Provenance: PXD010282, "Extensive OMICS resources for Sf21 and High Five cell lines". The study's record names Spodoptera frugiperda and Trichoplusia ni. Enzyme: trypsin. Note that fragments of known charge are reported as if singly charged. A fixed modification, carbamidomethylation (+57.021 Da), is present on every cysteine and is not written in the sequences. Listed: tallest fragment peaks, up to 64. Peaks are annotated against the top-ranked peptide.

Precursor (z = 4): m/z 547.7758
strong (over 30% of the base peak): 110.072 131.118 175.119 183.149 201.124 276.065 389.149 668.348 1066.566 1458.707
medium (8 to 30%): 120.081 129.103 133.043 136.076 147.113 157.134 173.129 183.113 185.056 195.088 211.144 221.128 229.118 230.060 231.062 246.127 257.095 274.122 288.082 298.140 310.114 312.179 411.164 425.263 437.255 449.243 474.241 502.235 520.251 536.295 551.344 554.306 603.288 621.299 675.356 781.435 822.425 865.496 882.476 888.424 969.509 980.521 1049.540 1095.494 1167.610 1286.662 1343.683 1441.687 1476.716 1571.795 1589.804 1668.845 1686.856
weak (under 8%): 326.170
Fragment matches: 175.119 = y(1) +R; 312.179 = y(2) +H; 425.263 = y(3) +L; 554.306 = y(4) +E; 668.348 = y(5) +N; 781.435 = y(6) +L; 882.476 = y(7) +T; 969.509 = y(8) +S; 1066.566 = y(9) +P; 1167.610 = y(10) +T; 1476.716 = y(13) +N[Deamidated]GH; 1589.804 = y(14) +L; 1686.856 = y(15) +P; 274.122 = b(2) +LC; 389.149 = b(3) +D; 502.235 = b(4) +L; 536.295 = y(4)-H2O; 1049.540 = y(9)-NH3; 1286.662 = y(11)-H2O; 1343.683 = y(12)-H2O; 1458.707 = y(13)-H2O; 1571.795 = y(14)-H2O; 1668.845 = y(15)-H2O; 246.127 = a(2); 474.241 = a(4); 183.149 = int. LP-CO; 195.088 = int. GH; 201.124 = int. DL-CO; 211.144 = int. LP; 229.118 = int. DL; 276.065 = int. CD; 310.114 = int. N[Deamidated]GH; 326.170 = int. DLP; 411.164 = int. N[Deamidated]GHT; 520.251 = int. PLN[Deamidated]GH; 621.299 = int. PLN[Deamidated]GHT; 110.072 = immonium H; 133.043 = immonium C(cam)
Assignment: LCDLPLN[Deamidated]GHTPSTLNELHR (very likely)
Calculated mass: 2187.0743 Da | Mass error: -0.1 ppm | Explained intensity: 71% | Bond coverage: 15 of 18 | Precursor neutral mass: 2187.074 Da | Order not fixed by the main ion series: L1-C2, N7-H9